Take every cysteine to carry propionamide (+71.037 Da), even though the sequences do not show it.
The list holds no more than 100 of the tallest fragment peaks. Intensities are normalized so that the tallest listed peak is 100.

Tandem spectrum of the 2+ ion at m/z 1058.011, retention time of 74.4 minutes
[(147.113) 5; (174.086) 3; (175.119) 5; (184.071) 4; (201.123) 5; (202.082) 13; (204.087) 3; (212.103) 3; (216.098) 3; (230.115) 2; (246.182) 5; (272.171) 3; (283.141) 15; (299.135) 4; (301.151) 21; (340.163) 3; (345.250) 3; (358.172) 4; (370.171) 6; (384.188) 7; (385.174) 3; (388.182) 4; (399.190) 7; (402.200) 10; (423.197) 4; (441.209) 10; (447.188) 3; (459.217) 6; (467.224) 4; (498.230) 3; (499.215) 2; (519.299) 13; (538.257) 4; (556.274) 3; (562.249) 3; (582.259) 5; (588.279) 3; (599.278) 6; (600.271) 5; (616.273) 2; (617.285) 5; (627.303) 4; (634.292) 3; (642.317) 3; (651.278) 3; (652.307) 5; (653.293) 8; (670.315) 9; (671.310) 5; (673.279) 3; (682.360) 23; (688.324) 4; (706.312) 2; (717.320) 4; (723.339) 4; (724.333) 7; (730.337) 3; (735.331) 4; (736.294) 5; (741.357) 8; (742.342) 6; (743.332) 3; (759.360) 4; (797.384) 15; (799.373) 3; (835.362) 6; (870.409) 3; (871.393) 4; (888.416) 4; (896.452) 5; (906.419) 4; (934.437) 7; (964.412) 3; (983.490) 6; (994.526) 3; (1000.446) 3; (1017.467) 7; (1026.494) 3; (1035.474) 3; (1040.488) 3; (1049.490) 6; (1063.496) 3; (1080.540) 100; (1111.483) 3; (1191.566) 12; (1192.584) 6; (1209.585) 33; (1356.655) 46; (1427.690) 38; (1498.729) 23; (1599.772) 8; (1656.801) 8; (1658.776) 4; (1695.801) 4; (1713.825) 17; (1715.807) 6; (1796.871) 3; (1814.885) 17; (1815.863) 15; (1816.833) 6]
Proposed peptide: NSVTGGTAAFEPSVDYCVVK
Match confidence: very strong, 99%
Mods: only the fixed ones
Chemical formula: C92H143N23O32S
Calculated monoisotopic mass: 2113.9990 Da
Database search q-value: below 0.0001
Taxon: Homo sapiens
Matched peaks: 147.113: y1, 174.086: a2, 184.071: b2-H2O, 201.123: internal-VT, 202.082: b2, 212.103: internal-GTA-H2O, 216.098: internal-TGG, 230.115: internal-GTA, 246.182: y2, 283.141: b3-H2O, 301.151: b3, 345.250: y3, 384.188: b4-H2O, 385.174: b4-NH3, 399.190: internal-PSVD, 402.200: b4, 441.209: b5-H2O, 459.217: b5, 498.230: b6-H2O, 499.215: b6-NH3, 519.299: y4, 562.249: internal-PSVDY, 599.278: b7-H2O, 600.271: b7-NH3, 617.285: b7, 670.315: b8-H2O, 671.310: b8-NH3, 682.360: y5, 688.324: b8, 736.294: internal-PSVDYC, 741.357: b9-H2O, 742.342: b9-NH3, 759.360: b9, 797.384: y6, 888.416: b10-H2O, 896.452: y7, 906.419: b10, 983.490: y8, 1017.467: b11-H2O, 1035.474: b11, 1049.490: precursor-NH3²⁺, 1080.540: y9, 1191.566: y10-H2O, 1209.585: y10, 1356.655: y11, 1427.690: y12, 1498.729: y13, 1599.772: y14, 1656.801: y15, 1695.801: y16-H2O, 1713.825: y16, 1796.871: y17-H2O, 1814.885: y17

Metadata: Organism: Homo sapiens. Digest: trypsin. Acquired on Q Exactive HF with HCD.